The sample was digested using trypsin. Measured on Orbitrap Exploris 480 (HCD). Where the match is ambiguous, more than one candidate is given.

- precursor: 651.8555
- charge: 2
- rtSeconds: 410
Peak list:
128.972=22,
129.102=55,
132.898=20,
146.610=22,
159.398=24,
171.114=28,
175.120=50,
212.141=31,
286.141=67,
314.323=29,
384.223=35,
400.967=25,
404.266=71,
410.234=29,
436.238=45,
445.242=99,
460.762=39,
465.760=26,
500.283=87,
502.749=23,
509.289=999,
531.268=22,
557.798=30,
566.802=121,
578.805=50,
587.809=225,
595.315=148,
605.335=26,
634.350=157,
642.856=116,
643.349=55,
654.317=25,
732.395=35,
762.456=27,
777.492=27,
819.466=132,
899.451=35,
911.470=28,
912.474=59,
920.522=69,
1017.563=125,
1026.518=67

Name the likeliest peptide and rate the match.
{"IGDPTGKTETRK": "99%"}

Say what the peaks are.
404.266 [y3], 634.350 [y5], 762.456 [y6], 819.466 [y7], 410.234 [y7++], 920.522 [y8], 460.762 [y8++], 1017.563 [y9], 509.289 [y9++], 566.802 [y10++], 595.315 [y11++], 171.114 [b2], 286.141 [b3], 899.451 [b9], 578.805 [b11++], 129.102 [y1-H2O], 500.283 [y9-H2O++], 557.798 [y10-H2O++], 642.856 [precursor-H2O++], 643.349 [precursor-NH3++], 384.223 [int PTGK]

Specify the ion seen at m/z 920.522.
m/z: 920.522 | Ion: y8 | Description: the last 8 residues (TGKTETRK), charge 1+